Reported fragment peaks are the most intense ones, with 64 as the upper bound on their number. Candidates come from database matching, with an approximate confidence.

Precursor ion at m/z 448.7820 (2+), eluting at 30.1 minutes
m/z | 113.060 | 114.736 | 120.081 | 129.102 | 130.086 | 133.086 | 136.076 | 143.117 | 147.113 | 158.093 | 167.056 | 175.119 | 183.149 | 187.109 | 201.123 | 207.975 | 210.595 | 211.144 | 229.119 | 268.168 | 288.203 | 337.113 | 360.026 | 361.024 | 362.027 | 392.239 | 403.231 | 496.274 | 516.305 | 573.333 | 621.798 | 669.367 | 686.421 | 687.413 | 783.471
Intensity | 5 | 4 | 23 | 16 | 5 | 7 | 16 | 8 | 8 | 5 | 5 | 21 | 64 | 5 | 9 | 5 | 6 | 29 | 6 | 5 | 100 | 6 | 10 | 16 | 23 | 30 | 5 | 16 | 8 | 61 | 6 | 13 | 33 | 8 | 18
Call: LPLGIDIR 99%
Mods: none
Formula: C41H73N11O11
Monoisotopic mass: 895.5491 Da
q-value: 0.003
Source protein: T-complex protein 1, alpha subunit (H312_01621, A0A059F1W6)
Protein's organism: Anncaliia algerae
Order not fixed by the main ion series: G4-I5
Peak annotations: y1-NH3 158.09; y1 175.12; a2 183.15; ID-CO internal 201.12; b2 211.14; ID internal 229.12; PLG internal 268.17; y2 288.20; y7++ 392.24; y3 403.23; PLGID internal 496.27; y5 573.33; y6 686.42; y7 783.47

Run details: Organism of origin: Anncaliia algerae. Recorded for this sample: material: purified polar tubes from germinated spores; extract: total extract: 2.5% SDS with 100 mM DTT. Peptides were generated by digestion with trypsin. Instrument: Q Exactive HF; fragmentation: HCD.